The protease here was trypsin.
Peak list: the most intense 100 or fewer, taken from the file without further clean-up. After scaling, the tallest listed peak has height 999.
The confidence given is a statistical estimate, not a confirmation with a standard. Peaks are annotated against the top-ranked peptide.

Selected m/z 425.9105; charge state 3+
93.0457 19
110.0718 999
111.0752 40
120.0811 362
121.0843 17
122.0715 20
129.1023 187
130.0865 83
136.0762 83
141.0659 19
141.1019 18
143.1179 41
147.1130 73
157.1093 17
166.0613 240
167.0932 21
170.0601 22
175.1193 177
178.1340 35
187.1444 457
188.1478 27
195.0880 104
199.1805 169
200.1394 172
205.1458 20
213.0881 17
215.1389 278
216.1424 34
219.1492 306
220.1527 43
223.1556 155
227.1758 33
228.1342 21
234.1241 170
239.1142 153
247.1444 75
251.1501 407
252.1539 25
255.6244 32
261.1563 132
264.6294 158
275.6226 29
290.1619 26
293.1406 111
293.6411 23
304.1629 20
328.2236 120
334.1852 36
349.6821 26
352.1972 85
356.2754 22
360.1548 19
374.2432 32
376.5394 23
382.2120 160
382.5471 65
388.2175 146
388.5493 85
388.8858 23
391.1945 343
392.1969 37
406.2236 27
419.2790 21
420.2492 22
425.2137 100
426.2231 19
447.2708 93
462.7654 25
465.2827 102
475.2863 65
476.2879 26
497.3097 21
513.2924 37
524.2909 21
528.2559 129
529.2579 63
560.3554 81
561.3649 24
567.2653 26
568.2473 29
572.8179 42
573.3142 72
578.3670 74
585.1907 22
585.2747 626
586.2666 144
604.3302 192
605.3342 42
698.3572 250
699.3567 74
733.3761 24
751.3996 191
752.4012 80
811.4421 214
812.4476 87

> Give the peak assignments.
110.0718 [imm(H)], 111.0752 [imm(H) isotope], 157.1093 [y1-H2O], 167.0932 [int GH-CO], 175.1193 [y1], 187.1444 [int TL-CO], 188.1478 [int TL-CO isotope], 195.0880 [int GH], 199.1805 [int LL-CO], 215.1389 [int TL], 216.1424 [int TL isotope], 223.1556 [a2], 227.1758 [int LL], 239.1142 [int HT], 251.1501 [b2], 252.1539 [b2 isotope], 255.6244 [y4-H2O^2], 264.6294 [y4^2], 293.1406 [y5^2], 293.6411 [y5^2 isotope], 304.1629 [y2], 328.2236 [int TLL], 334.1852 [b3-H2O], 349.6821 [y6^2], 352.1972 [b3], 388.2175 [y10^3], 388.5493 [y10^3 isotope], 388.8858 [y10^3 2nd isotope], 391.1945 [y3], 392.1969 [y3 isotope], 406.2236 [y7^2], 447.2708 [b4-H2O], 462.7654 [y8^2], 465.2827 [b4], 513.2924 [y9^2], 528.2559 [y4], 529.2579 [y4 isotope], 560.3554 [b5-H2O], 567.2653 [y5-H2O], 568.2473 [y5-NH3], 572.8179 [y10-H2O^2], 573.3142 [y10-NH3^2], 578.3670 [b5], 585.2747 [y5], 698.3572 [y6], 699.3567 [y6 isotope], 811.4421 [y7], 812.4476 [y7 isotope]

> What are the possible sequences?
- IHTLLIGHSER - 0.99